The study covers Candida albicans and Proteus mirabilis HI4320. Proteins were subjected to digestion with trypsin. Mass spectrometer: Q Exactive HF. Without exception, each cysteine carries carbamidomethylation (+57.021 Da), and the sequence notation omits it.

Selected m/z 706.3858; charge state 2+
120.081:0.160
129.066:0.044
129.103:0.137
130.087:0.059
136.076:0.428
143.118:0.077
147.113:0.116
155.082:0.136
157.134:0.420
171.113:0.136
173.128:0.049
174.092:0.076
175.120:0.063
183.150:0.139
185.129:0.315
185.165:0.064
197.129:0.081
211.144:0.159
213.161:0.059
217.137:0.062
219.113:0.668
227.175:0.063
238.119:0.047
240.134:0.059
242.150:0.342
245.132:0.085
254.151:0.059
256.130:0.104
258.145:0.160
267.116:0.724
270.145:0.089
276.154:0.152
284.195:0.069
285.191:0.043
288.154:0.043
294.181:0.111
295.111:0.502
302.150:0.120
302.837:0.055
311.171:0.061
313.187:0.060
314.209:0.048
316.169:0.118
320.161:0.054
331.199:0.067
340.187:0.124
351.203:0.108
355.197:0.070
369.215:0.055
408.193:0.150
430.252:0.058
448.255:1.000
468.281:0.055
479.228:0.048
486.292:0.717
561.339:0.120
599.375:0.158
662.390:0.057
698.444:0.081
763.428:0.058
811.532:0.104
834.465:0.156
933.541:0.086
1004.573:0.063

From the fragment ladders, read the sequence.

Precursor record: m/z 706.3858 | charge 2+ | neutral mass 1410.757 Da.

Reading the y ions from the C-terminus, with water plus a proton (19.018) as the start:
y1 147.113: +128.095 = K
y2 294.181: +147.068 = F
y3 351.203: +57.022 = G
y4 448.255: +97.052 = P
y5 561.339: +113.084 = L/I
y6 662.390: +101.051 = T
y7 763.428: +101.038 = T
y8 834.465: +71.037 = A
y9 933.541: +99.076 = V
y10 1004.573: +71.032 = A
Delta (MH+ - last y): 407.19 = residues not identified by this step

b series, read from the N-terminus, beginning at a proton (1.007):
b2 295.111: +294.104 = a gap (could be F + M(+15.99), or M + Y, in either order)
b3 408.193: +113.082 = L/I
b4 479.228: +71.035 = A

From these steps alone: {294.104}LAVATTLPGFK. L is written for L/I.

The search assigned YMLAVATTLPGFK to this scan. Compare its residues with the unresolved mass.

- YM: calculated 294.104, observed 294.104
The peptide's calculated mass is 1410.758 Da.

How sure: 0.99
Matched peaks: [(448.255, "y4"), (267.116, "a2"), (295.111, "b2"), (136.076, "imm. Y"), (120.081, "imm. F"), (834.465, "y8"), (408.193, "b3"), (129.103, "y1-H2O"), (302.150, "internal PGF"), (561.339, "y5"), (316.169, "internal MLA"), (147.113, "y1"), (294.181, "y2"), (351.203, "y3"), (933.541, "y9"), (284.195, "internal LAV"), (1004.573, "y10"), (130.087, "y1-NH3"), (763.428, "y7"), (662.390, "y6"), (369.215, "internal TLPG"), (479.228, "b4")]
Probable co-eluting peptide: ALGASSILVLPIEK, charge 2, m/z 705.93; its peaks: b2 185.129, b3 242.150, y2 276.154, b4 313.187, y4 486.292, y5 599.375, y6 698.444, y7 811.532